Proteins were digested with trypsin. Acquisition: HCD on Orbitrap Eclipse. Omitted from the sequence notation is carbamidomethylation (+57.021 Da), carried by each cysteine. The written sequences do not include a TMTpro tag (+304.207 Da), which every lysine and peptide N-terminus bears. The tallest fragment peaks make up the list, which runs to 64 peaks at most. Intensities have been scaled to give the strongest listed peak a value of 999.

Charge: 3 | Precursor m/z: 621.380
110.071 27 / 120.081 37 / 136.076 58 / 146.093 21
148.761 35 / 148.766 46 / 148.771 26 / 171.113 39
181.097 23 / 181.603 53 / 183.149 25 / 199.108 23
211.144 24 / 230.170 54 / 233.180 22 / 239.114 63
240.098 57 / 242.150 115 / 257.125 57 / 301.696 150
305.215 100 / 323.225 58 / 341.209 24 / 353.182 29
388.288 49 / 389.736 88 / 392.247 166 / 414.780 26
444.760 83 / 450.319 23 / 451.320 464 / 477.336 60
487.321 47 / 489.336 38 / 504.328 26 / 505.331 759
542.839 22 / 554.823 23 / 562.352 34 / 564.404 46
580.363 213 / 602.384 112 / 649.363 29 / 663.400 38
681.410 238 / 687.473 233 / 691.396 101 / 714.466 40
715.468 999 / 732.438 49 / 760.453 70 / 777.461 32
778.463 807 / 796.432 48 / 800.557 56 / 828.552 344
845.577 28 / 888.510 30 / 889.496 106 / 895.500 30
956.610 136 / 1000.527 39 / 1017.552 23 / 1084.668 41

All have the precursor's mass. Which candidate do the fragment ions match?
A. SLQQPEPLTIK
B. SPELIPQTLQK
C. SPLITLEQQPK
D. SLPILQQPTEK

Selected: D, SLPILQQPTEK. Matched b and y fragment ions: 4 for A, 2 for B, 4 for C and 13 for D.

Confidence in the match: 99%
What each peak is: 451.320 y1, 580.363 y2, 681.410 y3, 341.209 y3++, 778.463 y4, 389.736 y4++, 392.247 b1, 505.331 b2, 602.384 b3, 715.468 b4, 828.552 b5, 956.610 b6, 1084.668 b7, 562.352 y2-H2O, 663.400 y3-H2O, 760.453 y4-H2O, 888.510 y5-H2O, 889.496 y5-NH3, 444.760 y5-H2O++, 1017.552 y6-NH3, 487.321 b2-H2O, 477.336 a2, 687.473 a4, 800.557 a5, 171.113 internal PT-CO, 181.097 internal PT-H2O, 183.149 internal LP-CO, 199.108 internal PT, 211.144 internal LP, 242.150 internal LQ, 257.125 internal QQ, 305.215 whole tag